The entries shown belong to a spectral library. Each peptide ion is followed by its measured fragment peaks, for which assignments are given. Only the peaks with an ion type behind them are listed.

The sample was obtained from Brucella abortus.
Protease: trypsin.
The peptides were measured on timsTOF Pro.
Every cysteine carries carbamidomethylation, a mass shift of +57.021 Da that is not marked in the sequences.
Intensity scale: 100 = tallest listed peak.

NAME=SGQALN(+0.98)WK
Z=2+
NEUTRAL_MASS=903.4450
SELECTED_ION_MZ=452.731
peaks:
273.114 [26%] = b3
316.171 [40%] = y2-NH3
327.125 [31%] = b4-NH3
333.193 [97%] = y2
344.154 [37%] = b4
431.197 [46%] = y3-NH3
448.216 [100%] = y3
544.268 [17%] = y4-NH3
561.312 [31%] = y4
632.341 [87%] = y5
760.395 [15%] = y6
817.415 [14%] = y7
Match probability: 99%

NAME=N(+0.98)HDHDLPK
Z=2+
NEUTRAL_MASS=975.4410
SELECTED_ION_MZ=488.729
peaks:
235.083 [6%] = b2-H2O
253.095 [20%] = b2
366.181 [7%] = internal HDL
368.122 [37%] = b3
415.679 [3%] = b7²⁺
431.215 [23%] = y7²⁺
477.186 [5%] = a4
505.186 [11%] = b4
602.193 [5%] = b5-H2O
609.338 [12%] = y5
620.204 [76%] = b5
705.295 [10%] = a6
715.279 [7%] = b6-H2O
716.280 [14%] = b6-NH3
724.367 [32%] = y6
733.306 [6%] = b6
976.451 [100%] = precursor
Match probability: 99%